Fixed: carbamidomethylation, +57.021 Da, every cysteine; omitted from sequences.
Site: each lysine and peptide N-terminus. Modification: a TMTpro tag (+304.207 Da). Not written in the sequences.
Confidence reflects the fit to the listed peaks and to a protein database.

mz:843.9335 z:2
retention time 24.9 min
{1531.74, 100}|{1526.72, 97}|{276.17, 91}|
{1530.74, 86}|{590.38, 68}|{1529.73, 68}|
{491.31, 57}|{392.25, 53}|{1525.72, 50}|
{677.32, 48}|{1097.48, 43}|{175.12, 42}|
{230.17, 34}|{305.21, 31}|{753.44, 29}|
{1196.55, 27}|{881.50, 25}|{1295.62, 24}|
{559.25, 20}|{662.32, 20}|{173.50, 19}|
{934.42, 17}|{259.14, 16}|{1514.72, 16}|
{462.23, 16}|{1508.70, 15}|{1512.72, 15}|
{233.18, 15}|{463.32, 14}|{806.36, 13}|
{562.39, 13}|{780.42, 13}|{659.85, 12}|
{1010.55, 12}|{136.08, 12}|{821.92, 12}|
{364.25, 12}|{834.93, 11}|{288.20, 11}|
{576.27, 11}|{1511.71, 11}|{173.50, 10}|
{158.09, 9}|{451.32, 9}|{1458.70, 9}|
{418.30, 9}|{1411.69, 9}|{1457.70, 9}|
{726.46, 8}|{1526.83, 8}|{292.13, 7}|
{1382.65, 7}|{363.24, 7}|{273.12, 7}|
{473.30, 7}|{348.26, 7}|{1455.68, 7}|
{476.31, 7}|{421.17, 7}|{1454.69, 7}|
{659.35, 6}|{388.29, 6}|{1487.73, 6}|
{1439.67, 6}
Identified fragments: 276.17 -> y2; 590.38 -> b3; 491.31 -> b2; 392.25 -> b1; 677.32 -> y6; 1097.48 -> y9; 175.12 -> y1; 305.21 -> cleaved tag; 753.44 -> b4; 1196.55 -> y10; 881.50 -> b5; 1295.62 -> y11; 559.25 -> y5-NH3; 934.42 -> y8; 259.14 -> y2-NH3; 462.23 -> y4; 463.32 -> a2; 806.36 -> y7; 562.39 -> a3; 1010.55 -> b6; 136.08 -> Y immonium; 364.25 -> a1; 834.93 -> parent-H2O^2+; 576.27 -> y5; 158.09 -> y1-NH3; 1411.69 -> b10; 292.13 -> int(YQ); 273.12 -> int(TNG); 473.30 -> b2-H2O; 421.17 -> int(YQE)
Ranking:
* SVVYQETNGETR (0.99)
PTMs: only the fixed ones; Mass error: -1.2 ppm; Explained intensity: 51%; Taxon: Rattus norvegicus; Measured neutral mass: 1685.852 Da; Stretches of unproven order: G9-E10

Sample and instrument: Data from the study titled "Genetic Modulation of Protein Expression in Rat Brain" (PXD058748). This one is from Rattus norvegicus. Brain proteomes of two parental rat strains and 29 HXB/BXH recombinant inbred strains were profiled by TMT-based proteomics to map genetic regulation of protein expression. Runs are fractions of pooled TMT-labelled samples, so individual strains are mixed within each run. Sample details: material: whole brain. The proteins were cleaved with trypsin. MS instrument: Orbitrap Fusion | fragmentation: HCD.